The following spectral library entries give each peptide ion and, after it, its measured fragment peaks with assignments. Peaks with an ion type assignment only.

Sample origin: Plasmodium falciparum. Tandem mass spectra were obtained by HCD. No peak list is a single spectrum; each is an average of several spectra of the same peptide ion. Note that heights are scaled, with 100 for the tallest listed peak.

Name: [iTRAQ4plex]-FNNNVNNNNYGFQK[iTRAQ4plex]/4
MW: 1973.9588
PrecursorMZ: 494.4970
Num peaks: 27
136.075 100 immonium Y
145.108 18 whole tag
201.627 5 y2-NH3++
229.094 24 int(NN)
250.119 4 int(NY-CO)
264.184 5 a1
278.115 5 int(NY)
283.677 4 y3++
291.217 76 y1
292.180 15 b1
343.138 8 int(NNN)
401.266 22 y2-H2O
402.249 59 y2-NH3
406.223 20 b2
419.276 33 y2
492.271 13 a3
503.240 6 b3-NH3
520.267 54 b3
566.345 23 y3
606.309 10 a4
617.283 14 b4-NH3
623.367 54 y4
634.310 69 b4
733.379 19 b5
786.431 12 y5
847.424 7 b6
900.479 6 y6
Match confidence: 0.99

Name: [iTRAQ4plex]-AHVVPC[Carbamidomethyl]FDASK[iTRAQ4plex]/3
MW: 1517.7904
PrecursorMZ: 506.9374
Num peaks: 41
110.072 19 immonium H
133.043 13 immonium C(cam)
145.109 25 whole tag
159.077 4 int(AS)
209.141 3 int(HV-CO)
216.147 4 b1
226.641 7 b3++
230.097 49 int(PC[Carbamidomethyl]-CO)
235.109 3 int(FD-CO)
237.136 4 int(HV)
258.092 50 int(PC[Carbamidomethyl])
263.104 5 int(FD)
276.176 10 b4++
280.113 10 int(C[Carbamidomethyl]F-CO)
291.216 81 y1
308.108 4 int(C[Carbamidomethyl]F)
324.703 2 b5++
325.212 7 a2
336.204 4 int(HVV)
353.207 77 b2
360.239 4 y2-H2O
378.249 60 y2
404.718 3 b6++
405.161 5 int(PC[Carbamidomethyl]F)
423.135 10 int(C[Carbamidomethyl]FD)
424.281 22 a3
431.275 5 y3-H2O
436.210 3 y6++
449.286 77 y3
452.276 100 b3
484.737 23 y7++
520.188 18 int(PC[Carbamidomethyl]FD)
523.350 8 a4
546.304 5 y4-H2O
551.345 63 b4
564.314 56 y4
693.371 3 y5-H2O
711.383 49 y5
853.405 2 y6-H2O
871.414 23 y6
968.469 9 y7
Match confidence: 0.99